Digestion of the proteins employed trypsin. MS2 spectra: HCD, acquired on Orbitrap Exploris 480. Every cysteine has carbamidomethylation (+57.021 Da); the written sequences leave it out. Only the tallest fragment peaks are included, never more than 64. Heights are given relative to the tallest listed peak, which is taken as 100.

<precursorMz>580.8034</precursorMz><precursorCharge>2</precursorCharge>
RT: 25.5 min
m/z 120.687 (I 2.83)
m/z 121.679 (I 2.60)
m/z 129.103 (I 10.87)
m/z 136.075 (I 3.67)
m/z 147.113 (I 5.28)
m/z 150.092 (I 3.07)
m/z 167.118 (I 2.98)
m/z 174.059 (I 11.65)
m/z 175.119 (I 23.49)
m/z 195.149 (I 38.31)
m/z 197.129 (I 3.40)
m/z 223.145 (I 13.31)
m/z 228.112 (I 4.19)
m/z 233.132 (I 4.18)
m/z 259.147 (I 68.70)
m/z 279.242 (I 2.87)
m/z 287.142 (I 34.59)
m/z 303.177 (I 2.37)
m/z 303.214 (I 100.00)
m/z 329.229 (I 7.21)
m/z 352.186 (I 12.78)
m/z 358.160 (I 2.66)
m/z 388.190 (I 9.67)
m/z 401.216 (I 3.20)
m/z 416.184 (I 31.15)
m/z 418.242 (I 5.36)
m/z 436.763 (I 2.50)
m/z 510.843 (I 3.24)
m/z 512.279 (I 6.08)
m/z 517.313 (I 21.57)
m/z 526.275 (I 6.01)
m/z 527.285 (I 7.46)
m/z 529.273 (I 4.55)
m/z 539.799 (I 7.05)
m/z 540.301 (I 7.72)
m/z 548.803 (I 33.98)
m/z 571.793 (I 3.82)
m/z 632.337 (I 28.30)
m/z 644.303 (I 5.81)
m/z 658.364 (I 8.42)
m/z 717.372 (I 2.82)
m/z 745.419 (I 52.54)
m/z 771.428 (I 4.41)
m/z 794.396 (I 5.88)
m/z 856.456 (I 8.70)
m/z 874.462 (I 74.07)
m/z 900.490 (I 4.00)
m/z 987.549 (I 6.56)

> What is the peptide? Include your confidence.
1. [Delta:H(2)C(2)]-M[Oxidation]LELDVDKR: 0.90

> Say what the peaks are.
y1: 175.119
y2: 303.214
y3: 418.242
y4: 517.313
y5: 632.337
y6: 745.419
y7: 874.462
y8: 987.549
b1: 174.059
b2: 287.142
b3: 416.184
b4: 529.273
b5: 644.303
y3-17: 401.216
y7-18: 856.456
b2-64: 223.145
b3-64: 352.186
b7-64: 794.396
a2: 259.147
a3: 388.190
precursor-64^2+: 548.803
precursor-18^2+: 571.793
int. ELD: 358.160

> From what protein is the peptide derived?
Mitogen-activated protein kinase 13 (MAPK13, O15264), residues 288 to 296.

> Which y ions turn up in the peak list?
y1, y2, y3, y4, y5, y6, y7 and y8.

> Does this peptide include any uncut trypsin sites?
1 missed: after K8.